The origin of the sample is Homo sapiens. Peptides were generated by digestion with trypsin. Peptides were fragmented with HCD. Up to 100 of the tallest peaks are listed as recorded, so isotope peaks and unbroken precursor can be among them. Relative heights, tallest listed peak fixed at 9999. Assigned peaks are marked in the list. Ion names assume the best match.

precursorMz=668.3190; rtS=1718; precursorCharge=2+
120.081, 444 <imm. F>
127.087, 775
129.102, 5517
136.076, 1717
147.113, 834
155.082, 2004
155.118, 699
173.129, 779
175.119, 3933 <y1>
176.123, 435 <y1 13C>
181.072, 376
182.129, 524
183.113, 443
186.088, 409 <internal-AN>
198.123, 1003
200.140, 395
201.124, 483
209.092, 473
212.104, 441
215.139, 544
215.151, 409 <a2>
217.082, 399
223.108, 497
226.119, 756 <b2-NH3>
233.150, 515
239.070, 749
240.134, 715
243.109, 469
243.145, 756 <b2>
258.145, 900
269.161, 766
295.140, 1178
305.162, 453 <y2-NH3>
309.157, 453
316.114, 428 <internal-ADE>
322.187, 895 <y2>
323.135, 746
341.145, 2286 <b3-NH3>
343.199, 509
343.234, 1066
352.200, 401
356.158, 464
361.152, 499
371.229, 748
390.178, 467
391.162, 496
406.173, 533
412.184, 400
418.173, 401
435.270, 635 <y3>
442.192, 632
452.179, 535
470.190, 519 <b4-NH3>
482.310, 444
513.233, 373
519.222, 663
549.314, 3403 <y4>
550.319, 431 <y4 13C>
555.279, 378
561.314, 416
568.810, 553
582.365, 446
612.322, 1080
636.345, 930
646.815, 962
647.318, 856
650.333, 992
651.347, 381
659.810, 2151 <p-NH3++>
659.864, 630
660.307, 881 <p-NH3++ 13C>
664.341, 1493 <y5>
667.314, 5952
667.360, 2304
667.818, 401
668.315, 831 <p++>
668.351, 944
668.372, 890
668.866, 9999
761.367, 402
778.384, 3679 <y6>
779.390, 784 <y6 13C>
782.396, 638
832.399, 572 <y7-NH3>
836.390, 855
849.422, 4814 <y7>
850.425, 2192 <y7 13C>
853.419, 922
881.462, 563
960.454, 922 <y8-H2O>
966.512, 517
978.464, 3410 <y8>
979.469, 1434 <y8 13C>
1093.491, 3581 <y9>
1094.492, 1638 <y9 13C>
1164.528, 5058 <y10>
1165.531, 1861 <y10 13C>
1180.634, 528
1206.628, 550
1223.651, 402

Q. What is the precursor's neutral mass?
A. Computed: 1334.623 Da. Method: (m/z − 1.00728) × 2.

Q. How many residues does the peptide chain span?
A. 11 residues.

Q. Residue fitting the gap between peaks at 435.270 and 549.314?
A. Here the gap is 114.044, a match for asparagine (N) with its residue mass of 114.043.

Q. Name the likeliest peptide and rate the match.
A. [Carbamyl]-KADEANDNLFR, 99%

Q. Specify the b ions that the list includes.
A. b2.